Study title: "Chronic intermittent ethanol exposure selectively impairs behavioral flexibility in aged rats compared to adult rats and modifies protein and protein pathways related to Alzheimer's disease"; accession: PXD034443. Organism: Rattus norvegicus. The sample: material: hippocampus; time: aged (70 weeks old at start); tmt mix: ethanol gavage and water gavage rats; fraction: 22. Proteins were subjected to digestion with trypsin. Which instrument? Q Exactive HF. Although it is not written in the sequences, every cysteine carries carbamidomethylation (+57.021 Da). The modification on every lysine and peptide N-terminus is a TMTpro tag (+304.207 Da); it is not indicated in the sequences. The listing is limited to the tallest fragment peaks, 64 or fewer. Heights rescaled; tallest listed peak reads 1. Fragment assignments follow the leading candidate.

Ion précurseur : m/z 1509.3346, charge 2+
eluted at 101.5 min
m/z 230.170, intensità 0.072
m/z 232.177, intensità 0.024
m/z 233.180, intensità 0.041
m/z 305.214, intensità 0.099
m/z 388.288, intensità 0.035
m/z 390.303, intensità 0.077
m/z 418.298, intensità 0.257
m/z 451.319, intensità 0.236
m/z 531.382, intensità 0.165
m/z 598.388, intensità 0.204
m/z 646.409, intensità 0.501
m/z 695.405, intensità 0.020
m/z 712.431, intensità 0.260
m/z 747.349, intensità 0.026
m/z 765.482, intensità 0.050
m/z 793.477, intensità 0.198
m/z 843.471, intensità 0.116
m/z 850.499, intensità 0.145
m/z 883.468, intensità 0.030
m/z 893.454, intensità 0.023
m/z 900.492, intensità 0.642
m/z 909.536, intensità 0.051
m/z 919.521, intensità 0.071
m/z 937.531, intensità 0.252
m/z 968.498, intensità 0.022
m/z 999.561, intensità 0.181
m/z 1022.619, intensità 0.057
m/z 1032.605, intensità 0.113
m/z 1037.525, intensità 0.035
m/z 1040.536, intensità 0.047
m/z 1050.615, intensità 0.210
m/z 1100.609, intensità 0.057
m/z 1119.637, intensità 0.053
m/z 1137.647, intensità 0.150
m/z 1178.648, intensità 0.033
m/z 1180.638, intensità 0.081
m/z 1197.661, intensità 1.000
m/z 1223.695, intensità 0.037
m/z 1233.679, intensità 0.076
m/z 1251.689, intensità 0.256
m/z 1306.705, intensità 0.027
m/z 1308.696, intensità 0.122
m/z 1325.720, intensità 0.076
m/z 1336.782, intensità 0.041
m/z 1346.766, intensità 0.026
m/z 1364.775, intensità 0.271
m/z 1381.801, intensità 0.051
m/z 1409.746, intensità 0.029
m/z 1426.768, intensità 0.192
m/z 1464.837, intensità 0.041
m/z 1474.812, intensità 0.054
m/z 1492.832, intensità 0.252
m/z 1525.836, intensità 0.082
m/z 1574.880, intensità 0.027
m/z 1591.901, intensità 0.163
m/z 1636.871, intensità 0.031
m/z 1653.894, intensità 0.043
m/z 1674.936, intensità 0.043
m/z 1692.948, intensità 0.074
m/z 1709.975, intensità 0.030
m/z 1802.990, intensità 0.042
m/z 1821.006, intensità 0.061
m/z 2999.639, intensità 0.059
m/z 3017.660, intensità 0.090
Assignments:
451.319,y_1 +K
598.388,y_2 +F
712.431,y_3 +N
843.471,y_4 +M
900.492,y_5 +G
999.561,y_6 +V
1100.609,y_7 +T
1197.661,y_8 +P
1325.720,y_9 +Q
1426.768,y_10 +T
1525.836,y_11 +V
1653.894,y_12 +Q
418.298,b_1 +L
531.382,b_2 +L
646.409,b_3 +D
793.477,b_4 +F
850.499,b_5 +G
937.531,b_6 +S
1050.615,b_7 +L
1137.647,b_8 +S
1251.689,b_9 +N
1364.775,b_10 +L
1492.832,b_11 +Q
1591.901,b_12 +V
1692.948,b_13 +T
1821.006,b_14 +Q
695.405,y_3-NH3
883.468,y_5-NH3
1180.638,y_8-NH3
1308.696,y_9-NH3
1409.746,y_10-NH3
1636.871,y_12-NH3
919.521,b_6-H2O
1032.605,b_7-H2O
1119.637,b_8-H2O
1233.679,b_9-H2O
1346.766,b_10-H2O
1474.812,b_11-H2O
1574.880,b_12-NH3
1674.936,b_13-H2O
1802.990,b_14-H2O
390.303,a_1
765.482,a_4
909.536,a_6
1022.619,a_7
1223.695,a_9
1336.782,a_10
1464.837,a_11
3017.660,prec
305.214,whole tag
Top hit: LLDFGSLSNLQVTQPTVGMNFK (99%)
Calculated mass: 3016.6553 Da | Error: -0.2 ppm | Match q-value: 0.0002 | Measured neutral mass: 3016.655 Da